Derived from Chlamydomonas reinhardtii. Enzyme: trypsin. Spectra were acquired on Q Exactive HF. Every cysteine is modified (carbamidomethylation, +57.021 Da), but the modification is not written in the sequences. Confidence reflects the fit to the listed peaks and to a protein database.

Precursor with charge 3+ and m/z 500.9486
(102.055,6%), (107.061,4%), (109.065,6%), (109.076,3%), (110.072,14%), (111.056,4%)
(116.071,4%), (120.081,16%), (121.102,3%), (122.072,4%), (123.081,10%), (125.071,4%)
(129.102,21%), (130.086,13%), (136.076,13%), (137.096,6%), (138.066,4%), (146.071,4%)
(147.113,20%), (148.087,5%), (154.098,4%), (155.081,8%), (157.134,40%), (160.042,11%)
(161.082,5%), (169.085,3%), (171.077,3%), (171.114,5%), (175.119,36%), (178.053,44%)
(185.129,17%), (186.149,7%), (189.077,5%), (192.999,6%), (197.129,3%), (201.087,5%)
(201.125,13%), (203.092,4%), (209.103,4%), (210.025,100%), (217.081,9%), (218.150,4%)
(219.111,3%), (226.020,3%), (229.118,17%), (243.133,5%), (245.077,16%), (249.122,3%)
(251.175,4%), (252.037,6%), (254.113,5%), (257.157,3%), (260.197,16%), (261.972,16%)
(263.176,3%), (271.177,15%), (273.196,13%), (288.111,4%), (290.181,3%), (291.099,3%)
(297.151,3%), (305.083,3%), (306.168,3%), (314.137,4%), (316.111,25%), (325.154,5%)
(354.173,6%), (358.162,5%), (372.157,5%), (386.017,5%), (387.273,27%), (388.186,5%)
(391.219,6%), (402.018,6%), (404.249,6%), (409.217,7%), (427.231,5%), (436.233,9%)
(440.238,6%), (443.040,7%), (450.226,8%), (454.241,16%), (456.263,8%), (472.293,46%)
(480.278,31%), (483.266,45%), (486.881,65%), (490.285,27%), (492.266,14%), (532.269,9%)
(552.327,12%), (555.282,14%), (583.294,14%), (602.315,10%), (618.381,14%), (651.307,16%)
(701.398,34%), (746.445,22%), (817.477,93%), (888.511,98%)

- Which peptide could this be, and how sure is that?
  1) ALLDEAAAQKTELK 99%

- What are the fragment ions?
  y8 at 888.51, y7 at 817.48, a2 at 157.13, y9^2+ at 480.28, y4 at 490.29, DEA internal at 316.11, y6 at 746.45, y1-H2O at 129.10, y1 at 147.11, b2 at 185.13, y2 at 260.20, y5 at 618.38, y1-NH3 at 130.09, y11^2+ at 602.32, Imm-E at 102.06, LDE internal at 358.16

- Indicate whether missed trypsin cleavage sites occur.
  The chain stayed uncut after K10, which makes 1.

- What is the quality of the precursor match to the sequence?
  The calculated value is m/z 500.9471, and the resulting error is +3.0 ppm.

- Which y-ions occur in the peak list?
  y1, y2, y4, y5, y6, y7, y8, y9 and y11.

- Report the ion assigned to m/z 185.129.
  The signal at m/z 185.129 is annotated b2: the first 2 residues (AL), charge 1+.